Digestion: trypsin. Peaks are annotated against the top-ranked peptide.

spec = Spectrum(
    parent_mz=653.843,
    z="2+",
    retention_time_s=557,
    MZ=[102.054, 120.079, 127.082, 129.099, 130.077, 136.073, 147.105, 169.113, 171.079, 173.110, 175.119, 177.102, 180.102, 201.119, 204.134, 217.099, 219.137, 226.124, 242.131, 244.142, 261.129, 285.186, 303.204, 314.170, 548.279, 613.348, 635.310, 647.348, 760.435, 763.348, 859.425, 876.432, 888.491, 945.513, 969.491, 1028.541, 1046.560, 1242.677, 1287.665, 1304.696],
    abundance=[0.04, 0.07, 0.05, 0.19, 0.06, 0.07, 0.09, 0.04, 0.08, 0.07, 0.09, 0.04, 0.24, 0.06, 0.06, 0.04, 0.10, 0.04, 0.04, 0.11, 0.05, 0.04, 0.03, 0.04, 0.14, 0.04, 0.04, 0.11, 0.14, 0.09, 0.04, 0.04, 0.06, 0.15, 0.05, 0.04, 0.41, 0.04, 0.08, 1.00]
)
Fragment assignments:
y1	175.119
y5	548.279
y6	647.348
y7	760.435
y8	888.491
y9	945.513
y10	1046.560
b2	261.129
y10-18	1028.541
Best hit: IM(ox)TGQLVTQSGR
Posterior probability: 0.99
Formula: C53H95N17O19S; Calculated monoisotopic mass: 1305.6711 Da; Matched intensity: 28%; Bonds covered: 7 of 11; Observed mass: 1305.671 Da; Stretches of unproven order: I1-M2, T8-G11